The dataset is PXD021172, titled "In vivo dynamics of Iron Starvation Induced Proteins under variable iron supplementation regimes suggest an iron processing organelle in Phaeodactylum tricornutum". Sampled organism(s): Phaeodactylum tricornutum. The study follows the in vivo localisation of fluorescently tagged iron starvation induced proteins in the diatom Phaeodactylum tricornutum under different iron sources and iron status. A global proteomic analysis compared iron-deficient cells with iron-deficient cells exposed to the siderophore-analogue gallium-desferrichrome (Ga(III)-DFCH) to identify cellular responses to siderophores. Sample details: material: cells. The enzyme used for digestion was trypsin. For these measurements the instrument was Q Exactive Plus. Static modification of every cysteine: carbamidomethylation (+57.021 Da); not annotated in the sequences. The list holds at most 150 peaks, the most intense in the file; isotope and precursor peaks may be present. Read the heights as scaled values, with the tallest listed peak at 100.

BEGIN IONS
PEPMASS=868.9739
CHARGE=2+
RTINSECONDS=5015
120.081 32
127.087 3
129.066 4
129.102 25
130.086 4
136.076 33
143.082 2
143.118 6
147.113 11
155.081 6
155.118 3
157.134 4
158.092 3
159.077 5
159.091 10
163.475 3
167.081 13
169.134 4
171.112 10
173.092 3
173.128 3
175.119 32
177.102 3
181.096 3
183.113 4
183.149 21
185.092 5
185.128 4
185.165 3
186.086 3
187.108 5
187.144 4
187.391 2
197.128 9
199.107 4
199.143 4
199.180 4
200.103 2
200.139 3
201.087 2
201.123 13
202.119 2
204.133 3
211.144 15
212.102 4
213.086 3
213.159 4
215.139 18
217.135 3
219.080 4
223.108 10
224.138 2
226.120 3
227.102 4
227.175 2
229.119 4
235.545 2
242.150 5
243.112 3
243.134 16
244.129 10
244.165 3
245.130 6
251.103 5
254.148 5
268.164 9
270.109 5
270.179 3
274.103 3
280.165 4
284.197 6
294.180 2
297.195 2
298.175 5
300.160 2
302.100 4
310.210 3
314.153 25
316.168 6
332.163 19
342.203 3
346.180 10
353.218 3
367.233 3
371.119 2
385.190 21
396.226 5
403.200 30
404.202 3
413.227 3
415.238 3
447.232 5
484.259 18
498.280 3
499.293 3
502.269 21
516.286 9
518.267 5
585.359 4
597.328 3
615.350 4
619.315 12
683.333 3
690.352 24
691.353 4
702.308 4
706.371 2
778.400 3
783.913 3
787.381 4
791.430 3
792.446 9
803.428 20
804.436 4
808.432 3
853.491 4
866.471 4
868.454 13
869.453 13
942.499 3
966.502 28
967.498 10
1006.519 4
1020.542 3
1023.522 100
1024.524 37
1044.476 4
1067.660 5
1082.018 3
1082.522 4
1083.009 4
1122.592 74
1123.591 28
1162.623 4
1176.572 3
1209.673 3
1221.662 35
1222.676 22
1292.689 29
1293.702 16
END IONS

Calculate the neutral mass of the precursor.
Result 1735.933 Da; calc: (m/z − 1.00728) × 2.

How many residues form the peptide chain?
17 residues long.

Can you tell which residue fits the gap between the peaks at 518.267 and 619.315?
A gap of 101.048 fits threonine (T), residue mass 101.048.

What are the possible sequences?
ISMLAVVGYIATATGNR (99%)

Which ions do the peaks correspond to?
136.076  imm Y
143.118  internal-AV-CO
155.081  internal-AT-H2O
157.134  internal-LA-CO
158.092  y1-NH3
159.077  internal-TG
171.112  internal-AV
173.092  internal-AT
173.128  a2
175.119  y1
183.113  b2-H2O
185.128  internal-LA
199.143  internal-VV
201.123  b2
217.135  internal-ML-CO
219.080  internal-SM
226.120  internal-ATA-H2O
244.129  internal-ATA
245.130  internal-ML
270.179  internal-AVV
284.197  internal-LAV
314.153  b3-H2O
316.168  internal-MLA
332.163  b3
346.180  y3
403.200  internal-SMLA
404.202  internal-SMLA 13C
415.238  internal-MLAV
447.232  y4
498.280  b5-H2O
516.286  b5
518.267  y5
615.350  b6
619.315  y6
690.352  y7
691.353  y7 13C
803.428  y8
804.436  y8 13C
966.502  y9
967.498  y9 13C
1023.522  y10
1024.524  y10 13C
1122.592  y11
1123.591  y11 13C
1221.662  y12
1292.689  y13
1293.702  y13 13C